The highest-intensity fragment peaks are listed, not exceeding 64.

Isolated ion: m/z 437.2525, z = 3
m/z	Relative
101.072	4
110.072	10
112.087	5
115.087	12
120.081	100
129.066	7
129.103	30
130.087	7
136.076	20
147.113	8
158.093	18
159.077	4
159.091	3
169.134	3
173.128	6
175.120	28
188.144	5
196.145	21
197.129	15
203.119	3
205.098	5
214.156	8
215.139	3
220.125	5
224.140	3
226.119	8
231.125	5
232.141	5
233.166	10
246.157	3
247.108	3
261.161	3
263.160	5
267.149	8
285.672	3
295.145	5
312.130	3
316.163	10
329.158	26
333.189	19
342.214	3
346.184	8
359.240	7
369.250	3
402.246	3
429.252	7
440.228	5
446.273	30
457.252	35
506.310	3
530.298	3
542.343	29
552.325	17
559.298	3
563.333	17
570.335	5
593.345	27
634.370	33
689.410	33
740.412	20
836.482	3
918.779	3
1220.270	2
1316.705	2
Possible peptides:
#1 RGDKIFFITGR: 99%
Mods: none
Chemical formula: C60H96N18O15
Calculated mass: 1308.7303 Da
Matched intensity: 59%
Backbone bonds with an ion: 8 of 10
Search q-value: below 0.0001
What each peak is: Imm-R-NH3 = 112.087, Imm-F = 120.081, y(1)-NH3 = 158.093, int TG = 159.077, y(1) = 175.120, int IT-H2O = 197.129, int IT = 215.139, b(4)-H2O++ = 220.125, y(2) = 232.141, int IF-CO = 233.166, int IF = 261.161, int FF-CO = 267.149, b(5)++ = 285.672, int FF = 295.145, b(3)-NH3 = 312.130, y(3)-NH3 = 316.163, b(3) = 329.158, y(3) = 333.189, y(4)-NH3 = 429.252, b(4)-NH3 = 440.228, y(4) = 446.273, b(4) = 457.252, a(5) = 542.343, b(5)-H2O = 552.325, b(5) = 570.335, y(5) = 593.345, y(6) = 740.412

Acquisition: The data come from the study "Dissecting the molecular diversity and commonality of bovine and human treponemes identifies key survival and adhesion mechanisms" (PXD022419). The sample: material: cell pellet. The protein sample was treated with trypsin for digestion. Acquisition instrument: Q Exactive.